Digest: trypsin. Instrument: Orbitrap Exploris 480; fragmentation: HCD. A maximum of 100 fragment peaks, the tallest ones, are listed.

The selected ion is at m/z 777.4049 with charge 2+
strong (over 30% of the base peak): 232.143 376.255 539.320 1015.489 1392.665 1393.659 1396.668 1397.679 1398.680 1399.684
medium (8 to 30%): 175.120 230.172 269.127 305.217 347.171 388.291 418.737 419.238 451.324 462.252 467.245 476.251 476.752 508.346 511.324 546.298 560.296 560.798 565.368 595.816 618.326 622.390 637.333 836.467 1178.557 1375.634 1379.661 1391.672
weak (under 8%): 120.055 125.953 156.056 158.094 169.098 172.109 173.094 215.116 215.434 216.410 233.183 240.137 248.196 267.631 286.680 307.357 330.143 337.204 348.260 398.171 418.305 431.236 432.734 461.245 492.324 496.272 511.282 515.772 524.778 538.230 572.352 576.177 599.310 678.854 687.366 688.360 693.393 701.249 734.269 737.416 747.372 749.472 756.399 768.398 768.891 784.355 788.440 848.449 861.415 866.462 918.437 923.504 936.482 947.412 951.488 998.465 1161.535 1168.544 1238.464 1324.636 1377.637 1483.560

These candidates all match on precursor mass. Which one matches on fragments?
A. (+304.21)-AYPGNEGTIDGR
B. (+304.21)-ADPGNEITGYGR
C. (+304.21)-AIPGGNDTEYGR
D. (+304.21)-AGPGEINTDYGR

The answer is (+304.21)-AYPGNEGTIDGR, option A. b and y ions with a match: 13 for A, 5 for B, 5 for C and 5 for D.

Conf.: 0.99
Fragment matches: 158.094 is y1-17, 175.120 is y1, 215.116 is y2-17, 232.143 is y2, 269.127 is internal PGN, 305.217 is whole tag, 330.143 is y3-17, 347.171 is y3, 348.260 is a1, 376.255 is b1, 398.171 is internal PGNE, 511.324 is a2, 539.320 is b2, 618.326 is y6, 693.393 is b4, 747.372 is y7, 768.398 is prec-18^2+, 768.891 is prec-17^2+, 861.415 is y8, 918.437 is y9, 936.482 is b6, 998.465 is y10-17, 1015.489 is y10, 1161.535 is y11-17, 1178.557 is y11